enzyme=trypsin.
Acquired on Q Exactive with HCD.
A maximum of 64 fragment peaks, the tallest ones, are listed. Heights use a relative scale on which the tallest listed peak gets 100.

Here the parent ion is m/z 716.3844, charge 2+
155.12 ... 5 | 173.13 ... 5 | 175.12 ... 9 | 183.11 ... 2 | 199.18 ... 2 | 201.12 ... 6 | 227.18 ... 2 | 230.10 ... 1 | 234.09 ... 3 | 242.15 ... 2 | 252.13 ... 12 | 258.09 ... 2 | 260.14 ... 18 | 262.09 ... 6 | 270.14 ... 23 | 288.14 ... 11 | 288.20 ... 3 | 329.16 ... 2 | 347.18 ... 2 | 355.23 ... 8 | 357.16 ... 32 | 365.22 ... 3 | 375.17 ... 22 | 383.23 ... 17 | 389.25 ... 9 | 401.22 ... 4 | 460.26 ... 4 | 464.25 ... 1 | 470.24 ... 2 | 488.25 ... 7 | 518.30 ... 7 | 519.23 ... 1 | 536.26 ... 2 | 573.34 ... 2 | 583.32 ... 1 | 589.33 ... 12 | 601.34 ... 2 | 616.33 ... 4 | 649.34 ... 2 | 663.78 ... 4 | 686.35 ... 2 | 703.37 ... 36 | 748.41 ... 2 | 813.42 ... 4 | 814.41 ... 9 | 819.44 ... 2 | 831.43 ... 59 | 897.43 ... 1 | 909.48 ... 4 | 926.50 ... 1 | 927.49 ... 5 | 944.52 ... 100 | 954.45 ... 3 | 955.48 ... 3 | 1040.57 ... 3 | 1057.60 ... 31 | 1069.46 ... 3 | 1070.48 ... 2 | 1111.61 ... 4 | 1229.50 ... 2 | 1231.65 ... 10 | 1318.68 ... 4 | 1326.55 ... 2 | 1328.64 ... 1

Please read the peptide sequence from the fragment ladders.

With a charge of 2+, the precursor at m/z 716.3844 amounts to 1430.754 Da as a neutral molecule.

Start at 19.018 (water plus a proton) and follow the y series from the C-terminus:
y1 175.12: +156.10 = R
y2 288.20: +113.08 = L/I
y3 389.25: +101.05 = T
y4 518.30: +129.05 = E
y5 589.33: +71.03 = A
y6 703.37: +114.04 = N
y7 831.43: +128.06 = Q
y8 944.52: +113.09 = L/I
y9 1057.60: +113.08 = L/I
y? 1231.65: +174.05 = tentatively S + S
y? 1318.68: +87.03 = S
The whole peptide (MH+) lies 113.08 above the last y ion, matching L/I

b ions read from the N-terminal end; the starting point is a proton (1.007):
b2 201.12: +200.11 = a gap that may be L/I + S, or T + V (this step gives no order)
b? 375.17: +174.05 = tentatively S + S
b? 488.25: +113.08 = L/I
b? 601.34: +113.09 = L/I

So far the sequence reads LS{174.05}LLQNAETLR, with masses in place of the unread parts. L stands for leucine or isoleucine, which have the same mass.

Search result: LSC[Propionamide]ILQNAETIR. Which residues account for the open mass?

174.05 = C[Propionamide] (calculated 174.046)
Total: 1430.755 Da calculated, 1430.754 Da from the precursor.

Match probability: 0.90
Peaks accounted for:
m/z 175.12: y1+
m/z 288.20: y2+
m/z 389.25: y3+
m/z 518.30: y4+
m/z 589.33: y5+
m/z 703.37: y6+
m/z 831.43: y7+
m/z 944.52: y8+
m/z 1057.60: y9+
m/z 1231.65: y10+
m/z 616.33: y10++
m/z 1318.68: y11+
m/z 201.12: b2+
m/z 375.17: b3+
m/z 488.25: b4+
m/z 601.34: b5+
m/z 686.35: y6-NH3+
m/z 813.42: y7-H2O+
m/z 814.41: y7-NH3+
m/z 926.50: y8-H2O+
m/z 927.49: y8-NH3+
m/z 464.25: y8-NH3++
m/z 1040.57: y9-NH3+
m/z 183.11: b2-H2O+
m/z 357.16: b3-H2O+
m/z 470.24: b4-H2O+
m/z 583.32: b5-H2O+
m/z 173.13: a2+
m/z 347.18: a3+
m/z 460.26: a4+
m/z 573.34: a5+
m/z 199.18: IL-CO internal
m/z 227.18: IL internal
m/z 234.09: SC[Propionamide]-CO internal
m/z 242.15: LQ internal
m/z 260.14: C[Propionamide]I-CO internal
m/z 262.09: SC[Propionamide] internal
m/z 288.14: C[Propionamide]I internal
m/z 355.23: ILQ internal
m/z 401.22: C[Propionamide]IL internal